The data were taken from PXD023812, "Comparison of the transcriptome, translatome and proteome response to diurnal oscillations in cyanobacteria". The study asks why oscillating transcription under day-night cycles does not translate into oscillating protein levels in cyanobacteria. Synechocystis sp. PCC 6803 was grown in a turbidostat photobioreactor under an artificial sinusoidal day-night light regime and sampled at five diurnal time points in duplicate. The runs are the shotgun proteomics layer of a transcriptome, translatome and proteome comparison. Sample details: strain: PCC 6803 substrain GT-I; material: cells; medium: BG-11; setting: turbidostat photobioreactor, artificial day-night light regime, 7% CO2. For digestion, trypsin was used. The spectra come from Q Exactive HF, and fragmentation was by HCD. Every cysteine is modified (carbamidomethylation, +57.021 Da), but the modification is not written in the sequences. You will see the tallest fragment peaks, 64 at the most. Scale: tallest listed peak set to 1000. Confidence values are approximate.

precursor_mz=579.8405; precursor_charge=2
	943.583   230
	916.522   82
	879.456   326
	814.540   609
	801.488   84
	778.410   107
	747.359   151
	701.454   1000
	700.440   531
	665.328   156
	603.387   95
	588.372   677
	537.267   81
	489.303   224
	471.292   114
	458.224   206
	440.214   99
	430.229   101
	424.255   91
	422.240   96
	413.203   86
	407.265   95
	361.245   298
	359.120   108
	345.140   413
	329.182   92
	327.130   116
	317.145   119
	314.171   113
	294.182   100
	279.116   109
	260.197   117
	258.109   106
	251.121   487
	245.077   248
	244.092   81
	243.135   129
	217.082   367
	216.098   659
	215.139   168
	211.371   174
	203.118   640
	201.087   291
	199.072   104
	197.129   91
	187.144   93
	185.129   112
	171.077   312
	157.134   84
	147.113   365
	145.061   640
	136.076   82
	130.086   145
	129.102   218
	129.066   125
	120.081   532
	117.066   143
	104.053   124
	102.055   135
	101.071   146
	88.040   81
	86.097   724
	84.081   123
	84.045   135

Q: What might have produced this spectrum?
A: SGAELLVQTLK [99%]

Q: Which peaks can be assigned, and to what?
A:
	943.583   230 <y8>
	916.522   82 <?>
	879.456   326 <?>
	814.540   609 <y7>
	801.488   84 <?>
	778.410   107 <?>
	747.359   151 <?>
	701.454   1000 <y6>
	700.440   531 <?>
	665.328   156 <?>
	603.387   95 <?>
	588.372   677 <y5>
	537.267   81 <?>
	489.303   224 <y4>
	471.292   114 <y4-H2O>
	458.224   206 <b5>
	440.214   99 <b5-H2O>
	430.229   101 <a5>
	424.255   91 <?>
	422.240   96 <?>
	413.203   86 <?>
	407.265   95 <?>
	361.245   298 <y3>
	359.120   108 <?>
	345.140   413 <b4>
	329.182   92 <internal-VQT>
	327.130   116 <b4-H2O>
	317.145   119 <a4>
	314.171   113 <internal-AEL>
	294.182   100 <?>
	279.116   109 <?>
	260.197   117 <y2>
	258.109   106 <internal-GAE>
	251.121   487 <?>
	245.077   248 <?>
	244.092   81 <?>
	243.135   129 <internal-EL>
	217.082   367 <?>
	216.098   659 <b3>
	215.139   168 <internal-TL>
	211.371   174 <?>
	203.118   640 <?>
	201.087   291 <internal-AE>
	199.072   104 <?>
	197.129   91 <internal-TL-H2O>
	187.144   93 <internal-TL-CO>
	185.129   112 <?>
	171.077   312 <?>
	157.134   84 <?>
	147.113   365 <y1>
	145.061   640 <b2>
	136.076   82 <?>
	130.086   145 <y1-NH3>
	129.102   218 <y1-H2O>
	129.066   125 <internal-GA>
	120.081   532 <?>
	117.066   143 <a2>
	104.053   124 <?>
	102.055   135 <imm E>
	101.071   146 <imm Q>
	88.040   81 <?>
	86.097   724 <imm L/I>
	84.081   123 <imm K-NH3>
	84.045   135 <imm E-H2O>
Probably mixed in: FMTIQDFQK [z=2] - b2 279.12, y3 422.24, y4 537.27, y5 665.33, y6 778.41, y7 879.46